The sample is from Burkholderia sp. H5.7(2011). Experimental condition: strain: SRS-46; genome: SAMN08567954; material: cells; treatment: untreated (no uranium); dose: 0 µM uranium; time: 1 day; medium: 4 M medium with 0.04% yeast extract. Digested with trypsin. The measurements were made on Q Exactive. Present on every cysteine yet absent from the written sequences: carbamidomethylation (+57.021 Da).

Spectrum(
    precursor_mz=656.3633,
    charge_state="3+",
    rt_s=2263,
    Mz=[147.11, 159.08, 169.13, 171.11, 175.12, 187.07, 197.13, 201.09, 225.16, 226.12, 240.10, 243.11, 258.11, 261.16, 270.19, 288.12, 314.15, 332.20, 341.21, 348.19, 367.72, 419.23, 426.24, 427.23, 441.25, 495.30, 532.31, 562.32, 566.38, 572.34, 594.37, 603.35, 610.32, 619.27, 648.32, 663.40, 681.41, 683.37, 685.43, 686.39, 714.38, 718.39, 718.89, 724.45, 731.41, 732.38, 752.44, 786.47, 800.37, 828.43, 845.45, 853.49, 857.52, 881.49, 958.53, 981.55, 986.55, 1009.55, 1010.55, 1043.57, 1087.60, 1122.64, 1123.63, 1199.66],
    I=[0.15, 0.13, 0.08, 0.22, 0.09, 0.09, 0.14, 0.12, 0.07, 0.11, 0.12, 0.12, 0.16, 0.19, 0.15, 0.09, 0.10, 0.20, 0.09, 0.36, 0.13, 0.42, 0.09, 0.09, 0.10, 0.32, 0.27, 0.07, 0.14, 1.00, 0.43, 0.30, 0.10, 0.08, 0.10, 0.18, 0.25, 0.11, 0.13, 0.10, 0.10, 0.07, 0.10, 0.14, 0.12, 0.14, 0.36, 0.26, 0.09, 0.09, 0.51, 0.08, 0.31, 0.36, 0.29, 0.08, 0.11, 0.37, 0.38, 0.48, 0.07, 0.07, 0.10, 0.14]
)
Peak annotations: 147.11 -> y1+, 261.16 -> y2+, 348.19 -> y3+, 419.23 -> y4+, 532.31 -> y5+, 603.35 -> y6+, 731.41 -> y7+, 845.45 -> y8+, 958.53 -> y9+, 270.19 -> b2+, 495.30 -> b5+, 594.37 -> b6+, 681.41 -> b7+, 341.21 -> b7++, 752.44 -> b8+, 881.49 -> b9+, 441.25 -> b9++, 1009.55 -> b10+, 1122.64 -> b11+, 718.39 -> b14++, 714.38 -> y7-NH3+, 828.43 -> y8-NH3+, 175.12 -> b3-H2O++, 332.20 -> b7-H2O++, 367.72 -> b8-H2O++, 610.32 -> b12-NH3++, 566.38 -> a6+, 724.45 -> a8+, 853.49 -> a9+, 981.55 -> a10+, 159.08 -> internal SA, 201.09 -> internal AE, 226.12 -> internal PGA, 240.10 -> internal EQ-H2O, 243.11 -> internal NQ, 258.11 -> internal EQ, 288.12 -> internal SAE, 314.15 -> internal NQA, 427.23 -> internal LNQA, 718.89 -> b14++ iso1, 1010.55 -> b10+ iso1
Best candidate: RLPGAVSAEQLNQALASNK (99%)
Chemical formula: C83H143N27O28; Error: +4.3 ppm; Share of listed intensity explained: 65%; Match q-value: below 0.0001; Observed mass: 1966.068 Da; Order not fixed by the main ion series: R1-L2, P3-A5
Probable co-eluting peptide: IGVGEATIPSLQK [z=2] - 171.11 -> b2+, 572.34 -> y5+, 685.43 -> y6+, 786.47 -> y7+, 857.52 -> y8+, 986.55 -> y9+, 1043.57 -> y10+, 1199.66 -> y12+